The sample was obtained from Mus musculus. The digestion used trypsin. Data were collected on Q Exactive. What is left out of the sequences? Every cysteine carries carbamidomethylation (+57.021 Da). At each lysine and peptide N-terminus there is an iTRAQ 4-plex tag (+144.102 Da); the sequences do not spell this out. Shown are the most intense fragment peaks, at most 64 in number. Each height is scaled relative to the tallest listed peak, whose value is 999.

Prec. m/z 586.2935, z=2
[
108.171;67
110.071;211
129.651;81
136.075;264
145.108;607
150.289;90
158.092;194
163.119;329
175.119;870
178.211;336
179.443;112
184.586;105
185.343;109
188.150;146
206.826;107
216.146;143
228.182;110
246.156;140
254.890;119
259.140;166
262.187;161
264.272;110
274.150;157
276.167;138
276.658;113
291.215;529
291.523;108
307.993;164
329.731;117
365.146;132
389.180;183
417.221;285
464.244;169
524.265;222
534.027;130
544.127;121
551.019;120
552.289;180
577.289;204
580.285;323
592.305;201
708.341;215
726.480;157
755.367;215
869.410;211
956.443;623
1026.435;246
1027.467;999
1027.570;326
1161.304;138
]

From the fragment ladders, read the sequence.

The precursor's neutral mass is 1170.572 Da, given m/z 586.2935 and charge 2+.

y series, C-terminal residue first, counted from water plus a proton (19.018):
y1 175.119: +156.101 = R
y2 276.167: +101.048 = T
y4 464.244: +188.077 = a gap that fits G + M, or S + T (order open)
y5 592.305: +128.061 = Q
y6 755.367: +163.062 = Y
y7 869.410: +114.043 = N
y8 956.443: +87.033 = S
Interval from the last y ion to the full peptide (MH+): 215.14 = A with the terminal +144.10

Here is the b series, read from the N-terminus and starting from a proton (1.007):
b1 216.146: +215.139 = A with the terminal +144.10
b3 417.221: +201.075 = a gap that fits N + S (order open)
b4 580.285: +163.064 = Y
b5 708.341: +128.056 = Q

Sequence with mass gaps: ASNYQ{188.077}TR.

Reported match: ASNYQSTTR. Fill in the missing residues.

- ST: calculated 188.080, observed 188.077
Calculated mass 1170.575 Da; observed 1170.572 Da.

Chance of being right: 99%
Matched peaks:
136.075,Y immonium
145.108,whole tag
158.092,y1-NH3+
175.119,y1+
188.150,a1+
216.146,b1+
259.140,y2-NH3+
276.167,y2+
365.146,SNY internal
417.221,b3+
464.244,y4+
552.289,a4+
577.289,p-H2O++
580.285,b4+
592.305,y5+
708.341,b5+
755.367,y6+
869.410,y7+
956.443,y8+